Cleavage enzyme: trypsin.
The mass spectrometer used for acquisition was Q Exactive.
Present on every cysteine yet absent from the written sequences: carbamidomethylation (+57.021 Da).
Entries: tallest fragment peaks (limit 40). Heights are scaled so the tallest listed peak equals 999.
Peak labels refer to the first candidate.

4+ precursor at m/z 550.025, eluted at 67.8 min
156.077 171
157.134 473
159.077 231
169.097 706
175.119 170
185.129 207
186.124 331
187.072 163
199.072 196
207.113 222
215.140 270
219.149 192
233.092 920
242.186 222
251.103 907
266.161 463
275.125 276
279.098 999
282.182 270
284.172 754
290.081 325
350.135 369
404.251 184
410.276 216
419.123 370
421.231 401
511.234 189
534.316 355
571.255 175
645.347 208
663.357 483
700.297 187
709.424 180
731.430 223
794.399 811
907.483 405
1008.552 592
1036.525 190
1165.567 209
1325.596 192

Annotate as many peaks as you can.
| m/z | ion |
|---|---|
| 157.134 | AL-CO internal |
| 159.077 | DA-CO internal |
| 169.097 | PA internal |
| 185.129 | AL internal |
| 187.072 | DA internal |
| 242.186 | LK internal |
| 251.103 | a2 |
| 266.161 | y2-H2O |
| 275.125 | HH internal |
| 279.098 | b2 |
| 282.182 | PAI internal |
| 284.172 | y2 |
| 290.081 | CE internal |
| 350.135 | b3 |
| 410.276 | ALKP internal |
| 419.123 | CEE internal |
| 421.231 | y3 |
| 511.234 | MQ(+0.98)LH internal |
| 534.316 | y4 |
| 571.255 | PAICE internal |
| 663.357 | y5 |
| 700.297 | PAICEE internal |
| 794.399 | y6 |
| 907.483 | y7 |
| 1036.525 | y8 |
| 1165.567 | y9 |
| 1325.596 | y10 |

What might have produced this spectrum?
YDALKPAICEEIMQ(+0.98)LHHK (99%)